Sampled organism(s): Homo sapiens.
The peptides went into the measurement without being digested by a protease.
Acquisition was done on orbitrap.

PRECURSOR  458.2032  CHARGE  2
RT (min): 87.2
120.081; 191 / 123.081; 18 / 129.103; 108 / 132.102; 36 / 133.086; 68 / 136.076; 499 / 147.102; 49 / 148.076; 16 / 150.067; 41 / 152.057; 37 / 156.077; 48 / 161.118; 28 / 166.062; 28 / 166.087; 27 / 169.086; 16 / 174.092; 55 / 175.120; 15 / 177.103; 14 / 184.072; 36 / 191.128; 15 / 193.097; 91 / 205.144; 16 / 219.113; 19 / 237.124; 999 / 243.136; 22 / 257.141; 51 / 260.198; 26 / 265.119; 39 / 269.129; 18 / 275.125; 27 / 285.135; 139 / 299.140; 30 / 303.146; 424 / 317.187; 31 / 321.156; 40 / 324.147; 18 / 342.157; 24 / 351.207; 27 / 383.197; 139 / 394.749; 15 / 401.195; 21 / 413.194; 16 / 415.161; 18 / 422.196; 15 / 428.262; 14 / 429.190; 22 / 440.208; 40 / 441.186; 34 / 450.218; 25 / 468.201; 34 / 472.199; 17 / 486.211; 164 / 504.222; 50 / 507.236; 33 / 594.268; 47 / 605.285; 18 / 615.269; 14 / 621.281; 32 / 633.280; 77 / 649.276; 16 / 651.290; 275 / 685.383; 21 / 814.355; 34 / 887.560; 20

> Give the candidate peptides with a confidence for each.
TYGSGFHF, 0.99

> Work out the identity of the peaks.
120.081 -> imm. F | 136.076 -> imm. Y | 148.076 -> y1-H2O | 166.087 -> y1 | 237.124 -> a2 | 265.119 -> b2 | 285.135 -> y2-H2O | 303.146 -> y2 | 342.157 -> int. GFH | 429.190 -> int. SGFH | 450.218 -> y3 | 507.236 -> y4 | 594.268 -> y5 | 633.280 -> y6-H2O | 651.290 -> y6 | 814.355 -> y7

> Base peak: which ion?
Ion a2 is the peak at m/z 237.124: the first 2 residues (TY), charge 1+, minus CO.

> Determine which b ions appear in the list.
b2.

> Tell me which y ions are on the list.
y1, y2, y3, y4, y5, y6 and y7.